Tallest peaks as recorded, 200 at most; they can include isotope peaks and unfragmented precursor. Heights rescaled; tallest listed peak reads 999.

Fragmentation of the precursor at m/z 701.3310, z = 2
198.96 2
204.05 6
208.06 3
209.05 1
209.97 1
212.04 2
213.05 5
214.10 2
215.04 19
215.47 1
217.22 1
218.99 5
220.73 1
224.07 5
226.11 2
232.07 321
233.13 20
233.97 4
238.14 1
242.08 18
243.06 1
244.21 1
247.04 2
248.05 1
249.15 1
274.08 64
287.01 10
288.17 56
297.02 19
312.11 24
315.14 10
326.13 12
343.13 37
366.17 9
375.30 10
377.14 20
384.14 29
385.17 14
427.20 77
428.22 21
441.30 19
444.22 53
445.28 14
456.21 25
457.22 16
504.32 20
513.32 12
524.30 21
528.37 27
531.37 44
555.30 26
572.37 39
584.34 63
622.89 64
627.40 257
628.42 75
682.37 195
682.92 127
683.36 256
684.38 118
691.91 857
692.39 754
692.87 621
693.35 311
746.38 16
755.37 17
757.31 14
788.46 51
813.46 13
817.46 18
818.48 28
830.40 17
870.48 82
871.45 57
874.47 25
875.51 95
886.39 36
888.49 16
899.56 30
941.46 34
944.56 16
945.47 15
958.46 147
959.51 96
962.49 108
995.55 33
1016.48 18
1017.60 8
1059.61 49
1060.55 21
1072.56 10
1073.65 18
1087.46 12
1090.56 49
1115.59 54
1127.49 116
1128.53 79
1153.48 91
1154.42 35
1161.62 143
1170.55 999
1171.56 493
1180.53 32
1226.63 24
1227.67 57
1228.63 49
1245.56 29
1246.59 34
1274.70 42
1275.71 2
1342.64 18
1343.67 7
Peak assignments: 232.07 (y2), 444.22 (y4), 572.37 (y5), 818.48 (y7), 1059.61 (y9), 1245.56 (y11), 343.13 (b3), 456.21 (b4), 584.34 (b5), 958.46 (b8), 1170.55 (b10), 427.20 (y4-NH3), 555.30 (y5-NH3), 682.37 (b6-NH3), 941.46 (b8-NH3), 1153.48 (b10-NH3), 691.91 (prec-H2O++), 445.28 (y4 M+1), 959.51 (b8 M+1), 1060.55 (y9 M+1), 1154.42 (b10-NH3 M+1), 1171.56 (b10 M+1)
Interpretation: RGELQDMQPDGR
Estimated confidence: 99%
Theoretical neutral mass: 1400.6467 Da
Backbone bonds with an ion: 7 of 11
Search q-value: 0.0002
Protein: Large ribosomal subunit assembly factor BipA (bipA, A0A1E7YPX7)
Precursor neutral mass: 1400.647 Da

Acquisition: In terms of species, the sample is from Acidithiobacillus caldus. The proteins had been digested by trypsin. For these measurements the instrument was LTQ Orbitrap Elite. Expect fragment mass errors of up to 0.5 m/z.